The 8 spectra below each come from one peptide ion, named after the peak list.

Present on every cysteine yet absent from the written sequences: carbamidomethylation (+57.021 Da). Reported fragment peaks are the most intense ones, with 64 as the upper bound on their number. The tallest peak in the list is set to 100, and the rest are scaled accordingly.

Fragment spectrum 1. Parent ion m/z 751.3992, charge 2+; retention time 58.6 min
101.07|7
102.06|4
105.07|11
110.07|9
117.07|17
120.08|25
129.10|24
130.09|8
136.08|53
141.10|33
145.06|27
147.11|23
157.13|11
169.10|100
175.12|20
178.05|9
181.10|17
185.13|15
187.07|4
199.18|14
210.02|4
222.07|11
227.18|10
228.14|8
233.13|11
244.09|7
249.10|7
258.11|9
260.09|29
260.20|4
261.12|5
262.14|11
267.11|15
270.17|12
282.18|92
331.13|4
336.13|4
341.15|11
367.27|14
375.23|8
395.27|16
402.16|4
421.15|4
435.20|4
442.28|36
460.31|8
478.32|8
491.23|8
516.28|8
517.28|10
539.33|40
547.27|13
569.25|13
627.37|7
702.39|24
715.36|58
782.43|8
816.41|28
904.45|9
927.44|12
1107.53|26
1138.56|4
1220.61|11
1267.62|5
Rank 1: PALLYQTPAGDLDK
Confidence: confident, 99%
Modifications: none
Bonds covered: 9 of 13
From protein: 2'-5'-oligoadenylate synthase 3 (OAS3, Q9Y6K5)
Residues: 744-757
Fragment assignments: y1 (147.11), y2 (262.14), y3 (375.23), y5 (547.27), y7 (715.36), y8 (816.41), y10 (1107.53), y11 (1220.61), b2 (169.10), b3 (282.18), b4 (395.27), y1-H2O (129.10), y1-NH3 (130.09), y9-NH3 (927.44), a2 (141.10), a4 (367.27), internal-AL-CO (157.13), internal-AL (185.13), internal-LL-CO (199.18), internal-LL (227.18), internal-AGD (244.09), internal-PAGD (341.15), internal-PAGDLD (569.25), Imm-Q (101.07), Imm-Y (136.08)

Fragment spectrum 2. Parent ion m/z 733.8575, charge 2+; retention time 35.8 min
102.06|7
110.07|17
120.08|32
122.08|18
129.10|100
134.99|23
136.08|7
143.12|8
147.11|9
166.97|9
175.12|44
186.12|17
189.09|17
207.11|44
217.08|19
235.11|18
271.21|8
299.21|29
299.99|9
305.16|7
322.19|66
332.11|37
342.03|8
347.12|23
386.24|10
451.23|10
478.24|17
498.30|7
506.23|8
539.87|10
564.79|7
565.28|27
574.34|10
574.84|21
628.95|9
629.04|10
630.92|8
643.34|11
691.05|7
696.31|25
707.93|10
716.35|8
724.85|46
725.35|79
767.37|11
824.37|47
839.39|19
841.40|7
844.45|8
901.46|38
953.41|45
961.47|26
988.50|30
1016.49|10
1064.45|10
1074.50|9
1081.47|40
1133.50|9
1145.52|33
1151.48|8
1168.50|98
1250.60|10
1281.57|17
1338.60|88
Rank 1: KGISQEQMNEFR
Confidence: confident, 99%
Modifications: none
Bonds covered: 11 of 11
From protein: Alpha-actinin-1 (ACTN1, P12814)
Residues: 741-752
Fragment assignments: y1 (175.12), y2 (322.19), y3 (451.23), y4 (565.28), y5 (696.31), y6 (824.37), y7 (953.41), y8 (1081.47), y9 (1168.50), y10 (1281.57), y11 (1338.60), b2 (186.12), b3 (299.21), b4 (386.24), b6 (643.34), b9 (1016.49), b10 (1145.52), y2-NH3 (305.16), y8-NH3 (1064.45), y9-NH3 (1151.48), a3 (271.21), prec-H2O 2+ (724.85), prec-NH3 2+ (725.35), Imm-E (102.06), Imm-F (120.08)

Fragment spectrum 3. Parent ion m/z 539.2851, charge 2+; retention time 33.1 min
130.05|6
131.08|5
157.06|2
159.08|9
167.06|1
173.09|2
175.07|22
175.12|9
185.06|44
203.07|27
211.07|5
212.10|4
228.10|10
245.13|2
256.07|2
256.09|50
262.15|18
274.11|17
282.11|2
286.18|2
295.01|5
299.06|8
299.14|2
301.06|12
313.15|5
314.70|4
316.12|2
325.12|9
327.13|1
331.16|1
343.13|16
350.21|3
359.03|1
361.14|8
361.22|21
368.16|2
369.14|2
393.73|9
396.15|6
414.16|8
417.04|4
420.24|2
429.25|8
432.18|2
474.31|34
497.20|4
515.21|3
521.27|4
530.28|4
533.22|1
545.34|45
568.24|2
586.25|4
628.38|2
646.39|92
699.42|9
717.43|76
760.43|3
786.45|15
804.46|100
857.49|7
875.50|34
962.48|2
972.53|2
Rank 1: N(+0.98)SASATALVSR
Confidence: confident, 99%
Modifications: deamidation on N1
Bonds covered: 9 of 10
From protein: Transcriptional repressor p66-alpha (GATAD2A, Q86YP4)
Residues: 553-563
Fragment assignments: y1 (175.12), y2 (262.15), y3 (361.22), y4 (474.31), y5 (545.34), y6 (646.39), y7 (717.43), y8 (804.46), y9 (875.50), b2 (203.07), b3 (274.11), b4 (361.14), b5 (432.18), b6 (533.22), y2-NH3 (245.13), y6-H2O (628.38), y6-H2O 2+ (314.70), y7-H2O (699.42), y7-H2O 2+ (350.21), y8-H2O (786.45), y8-H2O 2+ (393.73), y9-H2O (857.49), y9-H2O 2+ (429.25), b2-H2O (185.06), b3-H2O (256.09), b4-H2O (343.13), b5-H2O (414.16), b6-H2O (515.21), b7-H2O (586.25), a2 (175.07), prec-H2O 2+ (530.28), internal-SA-CO (131.08), internal-SA (159.08), internal-AT (173.09), internal-TAL (286.18), internal-ASAT (331.16)

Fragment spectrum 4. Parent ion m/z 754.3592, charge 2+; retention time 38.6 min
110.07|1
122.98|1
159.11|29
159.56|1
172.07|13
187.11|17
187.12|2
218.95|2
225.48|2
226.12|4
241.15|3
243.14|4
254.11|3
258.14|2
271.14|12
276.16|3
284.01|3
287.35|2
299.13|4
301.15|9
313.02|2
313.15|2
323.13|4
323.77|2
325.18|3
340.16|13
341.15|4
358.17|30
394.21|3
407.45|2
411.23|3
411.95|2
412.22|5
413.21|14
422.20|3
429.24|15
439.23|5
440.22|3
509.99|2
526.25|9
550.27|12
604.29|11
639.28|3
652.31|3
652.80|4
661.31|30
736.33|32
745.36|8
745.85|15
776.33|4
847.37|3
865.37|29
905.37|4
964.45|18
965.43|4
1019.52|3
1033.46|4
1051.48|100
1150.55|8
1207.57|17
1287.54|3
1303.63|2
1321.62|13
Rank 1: SVNGVSVEGEHHEK
Confidence: confident, 99%
Modifications: none
Bonds covered: 10 of 13
Fragment assignments: y2 (276.16), y3 (413.21), y4 (550.27), y6 (736.33), y7 (865.37), y8 (964.45), y9 (1051.48), y9 2+ (526.25), y10 (1150.55), y11 (1207.57), y11 2+ (604.29), y12 (1321.62), y12 2+ (661.31), b2 (187.11), b3 (301.15), b4 (358.17), y2-H2O (258.14), y7-H2O (847.37), y9-H2O (1033.46), y12-H2O 2+ (652.31), y12-NH3 2+ (652.80), b4-H2O (340.16), b4-NH3 (341.15), b5-H2O (439.23), b5-NH3 (440.22), a2 (159.11), prec-H2O 2+ (745.36), prec-NH3 2+ (745.85), internal-NG (172.07), internal-VNG (271.14), Imm-H (110.07)

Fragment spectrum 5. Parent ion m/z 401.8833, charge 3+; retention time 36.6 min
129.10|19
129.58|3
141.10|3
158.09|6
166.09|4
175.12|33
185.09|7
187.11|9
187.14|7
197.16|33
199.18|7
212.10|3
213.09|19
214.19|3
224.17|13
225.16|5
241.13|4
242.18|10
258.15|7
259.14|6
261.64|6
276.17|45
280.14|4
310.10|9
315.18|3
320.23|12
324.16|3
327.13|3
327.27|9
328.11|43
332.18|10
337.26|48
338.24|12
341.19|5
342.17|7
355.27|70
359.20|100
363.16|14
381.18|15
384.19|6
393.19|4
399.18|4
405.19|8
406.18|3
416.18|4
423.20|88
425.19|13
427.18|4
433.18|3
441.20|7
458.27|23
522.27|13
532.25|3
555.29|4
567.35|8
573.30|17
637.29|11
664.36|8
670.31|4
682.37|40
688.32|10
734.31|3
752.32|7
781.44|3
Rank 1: KLIPDDVM(+15.99)TR
Confidence: confident, 99%
Modifications: oxidation on M8
Bonds covered: 8 of 9
From protein: GTP:AMP phosphotransferase AK3, mitochondrial (AK3, Q9UIJ7)
Residues: 64-73
Fragment assignments: y1 (175.12), y2 (276.17), y3 (423.20), y3 2+ (212.10), y4 (522.27), y4 2+ (261.64), y5 (637.29), y6 (752.32), y7 2+ (425.19), b2 (242.18), b3 (355.27), b5 (567.35), b6 (682.37), b7 (781.44), y1-NH3 (158.09), y2-H2O (258.15), y2-NH3 (259.14), y2-H2O 2+ (129.58), y3-CH4SO (359.20), y3-H2O (405.19), y4-CH4SO (458.27), y5-CH4SO (573.30), y6-CH4SO (688.32), y6-H2O (734.31), y7-CH4SO 2+ (393.19), y7-H2O 2+ (416.18), b2-H2O (224.17), b2-NH3 (225.16), b3-H2O (337.26), b3-NH3 (338.24), b6-H2O (664.36), a2 (214.19), a3 (327.27), internal-PD-CO (185.09), internal-PD (213.09), internal-PDD (328.11), internal-PDDV (427.18), internal-IPDD (441.20)

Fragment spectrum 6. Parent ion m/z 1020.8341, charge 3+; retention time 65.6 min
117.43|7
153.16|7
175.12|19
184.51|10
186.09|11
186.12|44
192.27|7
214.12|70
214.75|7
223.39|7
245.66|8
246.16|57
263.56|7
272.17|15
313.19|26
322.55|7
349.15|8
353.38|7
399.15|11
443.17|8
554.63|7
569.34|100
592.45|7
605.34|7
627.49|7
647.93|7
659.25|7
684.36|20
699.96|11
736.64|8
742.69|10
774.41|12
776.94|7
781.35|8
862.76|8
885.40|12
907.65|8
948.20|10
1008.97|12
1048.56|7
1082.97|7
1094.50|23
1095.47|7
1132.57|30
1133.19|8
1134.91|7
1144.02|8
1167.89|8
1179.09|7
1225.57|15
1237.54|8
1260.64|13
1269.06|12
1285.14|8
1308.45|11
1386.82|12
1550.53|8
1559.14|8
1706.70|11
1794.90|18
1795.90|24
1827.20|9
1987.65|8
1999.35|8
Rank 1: NVVLGQYVGNPDGEGEATKGYLDDPTVPR
Confidence: probable, 90%
Modifications: none
Bonds covered: 13 of 28
From protein: Glucose-6-phosphate 1-dehydrogenase (G6PD, P11413)
Residues: 302-330
Fragment assignments: y1 (175.12), y2 (272.17), y3 2+ (186.12), y5 (569.34), y6 (684.36), y10 (1132.57), y11 (1260.64), y19 2+ (1008.97), y21 2+ (1094.50), y23 2+ (1225.57), b2 (214.12), b3 (313.19), b7 (774.41), internal-GQ (186.09), internal-GQY (349.15), internal-PDGE (399.15)

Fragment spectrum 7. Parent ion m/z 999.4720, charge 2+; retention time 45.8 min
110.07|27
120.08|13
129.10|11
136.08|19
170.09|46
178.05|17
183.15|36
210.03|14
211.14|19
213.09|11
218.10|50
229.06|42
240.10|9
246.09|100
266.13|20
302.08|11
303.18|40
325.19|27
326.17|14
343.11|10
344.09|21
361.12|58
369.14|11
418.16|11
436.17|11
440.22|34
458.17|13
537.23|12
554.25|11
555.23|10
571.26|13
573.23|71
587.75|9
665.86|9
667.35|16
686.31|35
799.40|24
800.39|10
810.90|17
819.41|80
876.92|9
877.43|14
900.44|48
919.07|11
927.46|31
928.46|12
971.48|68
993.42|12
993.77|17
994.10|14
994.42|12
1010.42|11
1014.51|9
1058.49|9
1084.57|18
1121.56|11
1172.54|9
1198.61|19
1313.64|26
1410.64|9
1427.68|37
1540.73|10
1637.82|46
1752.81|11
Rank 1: NMDPLNDNIATLLHQSSD
Confidence: confident, 99%
Modifications: none
Bonds covered: 13 of 17
From protein: Myosin-9 (MYH9, P35579)
Residues: 588-605
Fragment assignments: y4 (436.17), y5 (573.23), y6 (686.31), y7 (799.40), y8 (900.44), y9 (971.48), y10 (1084.57), y11 (1198.61), y12 (1313.64), y13 (1427.68), y15 (1637.82), y15 2+ (819.41), y16 2+ (876.92), b2 (246.09), b3 (361.12), b4 (458.17), b5 (571.26), y4-H2O (418.16), y13-NH3 (1410.64), y15-NH3 2+ (810.90), b2-NH3 (229.06), b3-H2O (343.11), b3-NH3 (344.09), b9-NH3 (1010.42), a2 (218.10), internal-PL-CO (183.15), internal-PL (211.14), internal-DP (213.09), internal-HQ (266.13), internal-PLN (325.19), internal-DPL (326.17), internal-DPLN (440.22), internal-PLNDN (554.25), internal-PLNDNI (667.35), Imm-H (110.07)

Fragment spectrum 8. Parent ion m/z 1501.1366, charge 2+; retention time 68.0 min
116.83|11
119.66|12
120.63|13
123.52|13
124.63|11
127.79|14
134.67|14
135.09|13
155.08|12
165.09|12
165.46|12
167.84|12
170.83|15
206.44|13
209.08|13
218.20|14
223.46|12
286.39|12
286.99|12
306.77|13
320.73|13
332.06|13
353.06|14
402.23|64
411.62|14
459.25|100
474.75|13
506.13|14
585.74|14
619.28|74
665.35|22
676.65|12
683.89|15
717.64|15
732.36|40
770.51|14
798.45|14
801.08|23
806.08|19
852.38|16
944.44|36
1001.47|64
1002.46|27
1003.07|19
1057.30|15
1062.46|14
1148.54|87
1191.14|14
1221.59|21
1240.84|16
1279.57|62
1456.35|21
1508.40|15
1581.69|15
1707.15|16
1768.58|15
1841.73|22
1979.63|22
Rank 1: SLDQTDM(+15.99)HGDSEYNIMFGPDICGPGTK
Confidence: probable, 85%
Modifications: oxidation on M7
Bonds covered: 8 of 26
From protein: Calreticulin (CALR, P27797)
Residues: 116-142
Fragment assignments: y4 (402.23), y5 (459.25), y6 (619.28), y7 (732.36), y9 (944.44), y10 (1001.47), y11 (1148.54), y12 (1279.57), internal-GP (155.08)

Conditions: Sample: Homo sapiens. Fragmented by HCD.